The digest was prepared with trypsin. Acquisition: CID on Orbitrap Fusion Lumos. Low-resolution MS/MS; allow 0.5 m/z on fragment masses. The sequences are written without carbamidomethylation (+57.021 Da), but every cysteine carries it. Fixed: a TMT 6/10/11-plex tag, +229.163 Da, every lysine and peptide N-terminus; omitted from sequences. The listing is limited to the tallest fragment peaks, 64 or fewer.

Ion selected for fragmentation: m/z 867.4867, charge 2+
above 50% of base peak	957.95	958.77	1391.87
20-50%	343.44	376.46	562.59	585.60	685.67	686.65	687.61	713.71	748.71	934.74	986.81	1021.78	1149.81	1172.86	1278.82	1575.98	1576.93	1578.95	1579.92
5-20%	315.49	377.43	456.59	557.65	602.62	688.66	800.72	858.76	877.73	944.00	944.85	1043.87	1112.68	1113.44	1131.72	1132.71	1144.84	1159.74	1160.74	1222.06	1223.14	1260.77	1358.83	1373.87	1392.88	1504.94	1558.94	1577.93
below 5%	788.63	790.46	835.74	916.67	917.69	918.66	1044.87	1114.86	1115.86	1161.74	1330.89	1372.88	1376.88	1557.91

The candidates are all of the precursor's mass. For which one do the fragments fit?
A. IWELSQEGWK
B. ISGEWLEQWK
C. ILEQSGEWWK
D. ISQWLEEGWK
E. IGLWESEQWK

(C)

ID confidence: confident
Peak labels: [(315.49, "a1"), (343.44, "b1"), (376.46, "y1"), (377.43, "y1 iso1"), (456.59, "b2"), (557.65, "a3"), (562.59, "y2"), (585.60, "b3"), (685.67, "a4"), (713.71, "b4"), (748.71, "y3"), (800.72, "b5"), (858.76, "p-H2O(2+)"), (877.73, "y4"), (916.67, "y5-H2O"), (917.69, "y5-NH3"), (934.74, "y5"), (986.81, "b7"), (1021.78, "y6"), (1131.72, "y7-H2O"), (1132.71, "y7-NH3"), (1144.84, "a8"), (1149.81, "y7"), (1172.86, "b8"), (1260.77, "y8-H2O"), (1278.82, "y8"), (1330.89, "a9"), (1358.83, "b9"), (1373.87, "y9-H2O"), (1391.87, "y9"), (1392.88, "y9 iso1")]